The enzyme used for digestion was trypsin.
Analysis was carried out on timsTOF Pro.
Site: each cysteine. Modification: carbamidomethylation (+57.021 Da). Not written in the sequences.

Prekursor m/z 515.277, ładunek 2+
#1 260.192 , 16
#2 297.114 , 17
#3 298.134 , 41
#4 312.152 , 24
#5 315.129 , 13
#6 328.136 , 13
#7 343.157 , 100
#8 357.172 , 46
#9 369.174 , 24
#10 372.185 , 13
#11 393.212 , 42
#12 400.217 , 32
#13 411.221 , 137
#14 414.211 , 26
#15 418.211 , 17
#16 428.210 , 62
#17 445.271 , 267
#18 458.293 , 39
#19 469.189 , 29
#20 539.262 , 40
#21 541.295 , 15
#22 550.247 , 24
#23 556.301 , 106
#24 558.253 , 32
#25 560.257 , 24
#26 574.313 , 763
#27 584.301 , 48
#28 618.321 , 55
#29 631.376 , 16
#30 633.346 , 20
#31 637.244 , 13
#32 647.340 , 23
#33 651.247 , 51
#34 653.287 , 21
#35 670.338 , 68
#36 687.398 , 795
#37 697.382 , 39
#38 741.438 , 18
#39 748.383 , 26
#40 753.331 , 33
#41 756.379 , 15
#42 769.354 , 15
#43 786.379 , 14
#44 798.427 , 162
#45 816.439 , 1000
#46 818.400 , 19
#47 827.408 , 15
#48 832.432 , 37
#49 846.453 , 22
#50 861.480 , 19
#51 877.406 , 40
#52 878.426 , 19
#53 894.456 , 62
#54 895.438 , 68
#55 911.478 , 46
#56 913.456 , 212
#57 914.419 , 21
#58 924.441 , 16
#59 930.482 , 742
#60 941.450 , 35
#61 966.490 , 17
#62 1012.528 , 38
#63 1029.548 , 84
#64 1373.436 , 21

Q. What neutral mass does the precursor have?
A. Mass (neutral) 1028.539 Da, computed as (m/z − 1.00728) × 2.

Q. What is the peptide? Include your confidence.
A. VNELEGQIK (99%)

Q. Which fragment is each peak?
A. 260.192: y2; 297.114: internal-EGQ-18; 315.129: internal-EGQ; 343.157: b3; 357.172: internal-NEL; 428.210: internal-LEGQ; 445.271: y4; 556.301: y5-18; 574.313: y5; 687.398: y6; 753.331: b7-17; 798.427: y7-18; 816.439: y7; 913.456: y8-17; 930.482: y8; 1029.548: prec